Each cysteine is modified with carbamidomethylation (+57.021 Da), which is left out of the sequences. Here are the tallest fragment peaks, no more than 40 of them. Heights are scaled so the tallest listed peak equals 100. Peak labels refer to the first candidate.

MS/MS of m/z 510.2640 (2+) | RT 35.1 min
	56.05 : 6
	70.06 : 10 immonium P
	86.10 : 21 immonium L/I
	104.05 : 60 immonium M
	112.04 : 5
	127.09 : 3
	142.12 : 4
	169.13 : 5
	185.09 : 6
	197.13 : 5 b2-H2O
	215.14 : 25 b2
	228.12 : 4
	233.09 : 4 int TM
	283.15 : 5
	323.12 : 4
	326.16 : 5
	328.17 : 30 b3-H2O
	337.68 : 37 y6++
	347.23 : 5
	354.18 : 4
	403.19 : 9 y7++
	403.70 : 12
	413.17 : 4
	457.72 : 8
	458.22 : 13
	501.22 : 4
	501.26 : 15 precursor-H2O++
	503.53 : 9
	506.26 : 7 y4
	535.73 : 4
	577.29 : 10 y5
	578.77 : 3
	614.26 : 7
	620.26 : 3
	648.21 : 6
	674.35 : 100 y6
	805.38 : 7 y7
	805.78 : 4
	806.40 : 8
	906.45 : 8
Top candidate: LTMPATTER
ID confidence: confident, 99%
Modified residues: none; Elemental formula: C42H74N12O15S; Matched intensity: 69%; From protein: Adenylosuccinate synthetase (purA, I3R3P6); Protein positions: 365-373; Neutral mass: 1018.513 Da

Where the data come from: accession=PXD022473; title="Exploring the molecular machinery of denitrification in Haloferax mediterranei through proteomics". Biological source: Haloferax mediterranei ATCC 33500. Sample details: strain: R-4 (ATCC 33500); material: membrane fraction (detergent micelles); genotype: wild type; treatment: anaerobic with 50 mM nitrate (denitrifying); time: 6 days anaerobic incubation; medium: 20% salt water with 0.5% yeast extract; extract: Triton X-100 solubilised membrane proteins; method: reversed-phase peptide LC, positive ESI QTOF, Auto MS/MS. enzyme=trypsin. Fragmented by CID.